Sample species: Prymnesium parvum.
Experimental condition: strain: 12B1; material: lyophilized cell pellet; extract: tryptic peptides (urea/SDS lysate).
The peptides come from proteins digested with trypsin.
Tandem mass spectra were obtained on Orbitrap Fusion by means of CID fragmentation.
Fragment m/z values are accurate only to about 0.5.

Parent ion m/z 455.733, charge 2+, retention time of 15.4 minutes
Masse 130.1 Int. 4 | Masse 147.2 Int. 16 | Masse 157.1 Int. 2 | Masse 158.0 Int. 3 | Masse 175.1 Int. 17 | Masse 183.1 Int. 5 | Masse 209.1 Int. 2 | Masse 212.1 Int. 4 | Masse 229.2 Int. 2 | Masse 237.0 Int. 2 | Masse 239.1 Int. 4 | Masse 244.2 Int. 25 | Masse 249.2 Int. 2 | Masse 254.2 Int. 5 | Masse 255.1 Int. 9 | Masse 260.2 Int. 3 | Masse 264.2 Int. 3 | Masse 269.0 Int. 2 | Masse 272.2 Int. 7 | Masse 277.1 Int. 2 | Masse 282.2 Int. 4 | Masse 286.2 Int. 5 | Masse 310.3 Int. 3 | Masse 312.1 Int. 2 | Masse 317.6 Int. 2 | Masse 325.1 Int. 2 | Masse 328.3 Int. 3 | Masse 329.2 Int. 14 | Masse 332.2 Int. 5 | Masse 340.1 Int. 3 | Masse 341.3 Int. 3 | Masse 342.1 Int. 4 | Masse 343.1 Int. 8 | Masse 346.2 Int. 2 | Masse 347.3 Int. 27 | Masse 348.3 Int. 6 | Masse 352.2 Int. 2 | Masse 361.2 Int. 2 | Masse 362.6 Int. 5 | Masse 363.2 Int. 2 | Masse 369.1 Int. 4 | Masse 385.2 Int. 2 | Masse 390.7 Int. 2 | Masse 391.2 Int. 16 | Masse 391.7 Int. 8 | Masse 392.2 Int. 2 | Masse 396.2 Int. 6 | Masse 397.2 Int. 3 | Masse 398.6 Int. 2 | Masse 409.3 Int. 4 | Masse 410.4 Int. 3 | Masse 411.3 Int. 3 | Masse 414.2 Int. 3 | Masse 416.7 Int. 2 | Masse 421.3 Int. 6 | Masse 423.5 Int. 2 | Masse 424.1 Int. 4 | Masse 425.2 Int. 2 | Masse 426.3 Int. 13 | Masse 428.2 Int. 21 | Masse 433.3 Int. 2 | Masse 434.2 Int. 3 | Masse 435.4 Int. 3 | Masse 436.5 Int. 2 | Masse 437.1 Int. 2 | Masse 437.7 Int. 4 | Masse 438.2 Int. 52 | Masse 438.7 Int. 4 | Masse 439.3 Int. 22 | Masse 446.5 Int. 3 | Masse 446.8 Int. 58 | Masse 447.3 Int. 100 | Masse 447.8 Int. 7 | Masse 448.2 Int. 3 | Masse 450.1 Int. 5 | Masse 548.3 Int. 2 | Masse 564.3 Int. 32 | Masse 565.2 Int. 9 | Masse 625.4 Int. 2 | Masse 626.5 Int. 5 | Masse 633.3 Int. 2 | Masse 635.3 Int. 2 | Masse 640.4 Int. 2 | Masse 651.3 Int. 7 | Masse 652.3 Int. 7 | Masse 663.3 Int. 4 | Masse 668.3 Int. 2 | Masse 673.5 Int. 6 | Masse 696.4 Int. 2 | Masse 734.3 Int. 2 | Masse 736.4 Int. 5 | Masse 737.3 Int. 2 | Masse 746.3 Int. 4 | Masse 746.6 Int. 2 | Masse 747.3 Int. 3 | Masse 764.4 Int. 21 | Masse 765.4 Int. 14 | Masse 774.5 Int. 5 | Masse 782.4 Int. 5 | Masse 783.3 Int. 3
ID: ERYDSIK, probability 85%
Elemental formula: C39H63N11O14 | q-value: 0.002 | Taxon: Prymnesium parvum
Explained peaks: 147.2: y1 | 260.2: y2 | 347.3: y3 | 625.4: y5 | 391.2: y6^2 | 286.2: b2 | 564.3: b4 | 651.3: b5 | 764.4: b6 | 130.1: y1-NH3 | 329.2: y3-H2O | 421.3: a3 | 446.8: precursor-H2O^2 | 565.2: b4 M+1